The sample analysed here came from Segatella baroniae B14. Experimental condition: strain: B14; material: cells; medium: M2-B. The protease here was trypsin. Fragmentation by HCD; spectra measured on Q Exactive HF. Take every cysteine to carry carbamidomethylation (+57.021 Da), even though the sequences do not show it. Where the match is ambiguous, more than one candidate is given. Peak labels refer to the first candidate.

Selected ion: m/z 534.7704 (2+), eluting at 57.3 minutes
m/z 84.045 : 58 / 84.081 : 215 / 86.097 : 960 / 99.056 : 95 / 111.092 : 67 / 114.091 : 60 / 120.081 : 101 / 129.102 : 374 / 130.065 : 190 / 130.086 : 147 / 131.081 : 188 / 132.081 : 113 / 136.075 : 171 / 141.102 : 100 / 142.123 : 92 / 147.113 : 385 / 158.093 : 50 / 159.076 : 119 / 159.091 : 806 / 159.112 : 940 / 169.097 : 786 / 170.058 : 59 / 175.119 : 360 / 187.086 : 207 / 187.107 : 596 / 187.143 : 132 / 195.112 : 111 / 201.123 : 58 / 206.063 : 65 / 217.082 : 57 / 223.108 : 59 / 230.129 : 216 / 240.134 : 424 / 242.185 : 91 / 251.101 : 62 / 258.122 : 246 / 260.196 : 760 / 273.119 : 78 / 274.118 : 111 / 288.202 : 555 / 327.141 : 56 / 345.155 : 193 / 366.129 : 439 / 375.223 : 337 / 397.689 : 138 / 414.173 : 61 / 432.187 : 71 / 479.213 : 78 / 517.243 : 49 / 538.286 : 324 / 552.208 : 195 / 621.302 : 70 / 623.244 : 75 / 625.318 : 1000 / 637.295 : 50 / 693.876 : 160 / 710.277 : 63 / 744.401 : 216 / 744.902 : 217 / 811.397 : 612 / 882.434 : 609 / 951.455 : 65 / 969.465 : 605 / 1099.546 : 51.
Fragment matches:
- y(5), 625.318
- imm. L/I, 86.097
- a(2), 159.112
- imm. W, 159.091
- b(2)-H2O, 169.097
- y(2), 260.196
- y(6), 811.397
- y(7), 882.434
- y(8), 969.465
- b(2), 187.107
- int(SYD), 366.129
- b(3)-H2O, 240.134
- y(1), 147.113
- y(1)-H2O, 129.102
- y(3), 375.223
- y(4), 538.286
- int(AW), 258.122
- int(AW-CO), 230.129
- imm. K-NH3, 84.081
- int(WSYD), 552.208
- int(SAW), 345.155
- int(SA-CO), 131.081
- imm. Y, 136.075
- y(1)-NH3, 130.086
- y(6)-NH3^2+, 397.689
- int(SA), 159.076
- int(WS), 274.118
- y(2)-H2O, 242.185
- int(SYDL), 479.213
- int(SAWS), 432.187
- y(8)-H2O, 951.455
- int(SY), 251.101
- int(SY-CO), 223.108
Possible peptides:
1. VSAWSYDLK [99%]
PTMs: none
Monoisotopic mass: 1067.5288 Da
Cleavages seen: 8 of 8
Protein's organism: Segatella baroniae
Neutral mass: 1067.526 Da
Stretches of unproven order: none